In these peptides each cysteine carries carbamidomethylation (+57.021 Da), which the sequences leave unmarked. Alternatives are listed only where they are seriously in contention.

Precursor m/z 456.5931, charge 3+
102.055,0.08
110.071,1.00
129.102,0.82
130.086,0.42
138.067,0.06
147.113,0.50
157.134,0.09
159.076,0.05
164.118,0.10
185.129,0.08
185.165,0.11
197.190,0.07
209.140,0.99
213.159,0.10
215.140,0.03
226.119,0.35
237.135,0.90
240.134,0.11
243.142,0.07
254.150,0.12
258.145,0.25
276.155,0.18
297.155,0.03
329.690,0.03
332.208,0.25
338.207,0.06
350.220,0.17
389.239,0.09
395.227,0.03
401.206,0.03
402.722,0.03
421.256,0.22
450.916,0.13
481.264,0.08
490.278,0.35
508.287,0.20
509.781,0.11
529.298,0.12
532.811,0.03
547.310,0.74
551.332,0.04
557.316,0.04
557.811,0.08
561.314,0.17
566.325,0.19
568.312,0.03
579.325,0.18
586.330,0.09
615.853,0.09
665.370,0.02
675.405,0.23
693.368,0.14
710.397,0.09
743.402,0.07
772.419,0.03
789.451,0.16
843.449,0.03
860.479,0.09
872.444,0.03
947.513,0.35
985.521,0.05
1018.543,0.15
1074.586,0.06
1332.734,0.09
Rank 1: HVLASANKGTIEK (confidence 99%)
Molecular formula: C59H102N18O19
Theoretical neutral mass: 1366.7569 Da
Error: +0.4 ppm
Share of listed intensity explained: 85%
Bonds covered: 11 of 12
Source protein: 3'(2'),5'-bisphosphate nucleotidase (SMACR_04112, A0A8S8ZIN2)
Residues: 25-37
Species: Sordaria macrospora
Identified fragments: 102.06: immonium E; 110.07: immonium H; 129.10: y1-H2O; 130.09: y1-NH3; 147.11: y1; 157.13: internal LA-CO; 159.08: internal AS; 185.13: internal LA; 185.17: internal VL-CO; 209.14: a2; 213.16: internal VL; 215.14: internal TI; 237.14: b2; 258.15: y2-H2O; 276.16: y2; 329.69: y6-NH3++; 332.21: b3-H2O; 338.21: y6++; 350.22: b3; 389.24: y3; 395.23: y7++; 401.21: internal GTIE; 402.72: b8-NH3++; 421.26: b4; 450.92: precursor-NH3+++; 481.26: b10-H2O++; 508.29: b5; 509.78: y10++; 529.30: y5-H2O; 547.31: y5; 551.33: a6; 557.32: y11-H2O++; 557.81: y11-NH3++; 561.31: b6-H2O; 566.33: y11++; 579.33: b6; 615.85: y12++; 665.37: a7; 675.41: y6; 693.37: b7; 772.42: y7-NH3; 789.45: y7; 843.45: y8-NH3; 860.48: y8; 947.51: y9; 1018.54: y10

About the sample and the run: Sample organism: Sordaria macrospora. Conditions of this sample: strain: R19027 (wild type); genotype: wild type; genome: PRJNA391581; material: mycelium; time: 7 days; medium: BMM liquid medium; method: trypsin digestion, pH 8. The peptides result from digestion with trypsin.